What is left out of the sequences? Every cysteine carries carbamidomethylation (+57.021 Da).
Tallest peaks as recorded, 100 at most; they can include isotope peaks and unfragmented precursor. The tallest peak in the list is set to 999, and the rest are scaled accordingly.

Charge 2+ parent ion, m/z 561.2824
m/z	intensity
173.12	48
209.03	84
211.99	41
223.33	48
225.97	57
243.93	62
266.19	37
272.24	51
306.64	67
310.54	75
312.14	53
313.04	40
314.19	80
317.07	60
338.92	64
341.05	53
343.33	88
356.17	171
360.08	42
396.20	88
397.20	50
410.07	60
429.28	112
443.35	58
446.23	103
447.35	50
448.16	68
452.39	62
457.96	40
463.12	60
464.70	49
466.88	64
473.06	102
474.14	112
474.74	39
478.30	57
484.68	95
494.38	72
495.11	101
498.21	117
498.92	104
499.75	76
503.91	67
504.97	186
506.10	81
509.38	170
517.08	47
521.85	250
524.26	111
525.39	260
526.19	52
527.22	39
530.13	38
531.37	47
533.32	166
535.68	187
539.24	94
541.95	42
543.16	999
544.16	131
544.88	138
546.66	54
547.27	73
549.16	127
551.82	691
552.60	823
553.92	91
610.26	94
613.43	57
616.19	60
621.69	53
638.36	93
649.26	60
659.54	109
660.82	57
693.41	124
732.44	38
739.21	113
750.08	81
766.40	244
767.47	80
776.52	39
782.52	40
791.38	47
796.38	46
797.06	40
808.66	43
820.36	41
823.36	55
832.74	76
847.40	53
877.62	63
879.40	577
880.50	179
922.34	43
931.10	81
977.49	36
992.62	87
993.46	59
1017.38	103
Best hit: NQLQEYAQK - 99%
Modifications: none | Chemical formula: C48H76N14O17 | Monoisotopic mass: 1120.5513 Da | Precursor error: -0.9 ppm | Explained intensity: 22% | Bonds covered: 5 of 8 | Neutral mass: 1120.550 Da | Order not shown by the fragments: N1-Q2, Y6-A7, Q8-K9
Annotation: 356.17 b_3, 509.38 y_4, 552.60 precursor-18^2, 613.43 b_5, 638.36 y_5, 766.40 y_6, 767.47 y_6 13C, 847.40 b_7, 879.40 y_7, 880.50 y_7 13C

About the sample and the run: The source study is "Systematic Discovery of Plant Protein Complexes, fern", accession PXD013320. Species sampled: Ceratopteris richardii. The sample: run type: fraction series; material: frond extract; extract: native extract, size exclusion chromatography. The proteins underwent trypsin digestion. Spectra were acquired on Orbitrap Fusion. Expect fragment mass errors of up to 0.5 m/z.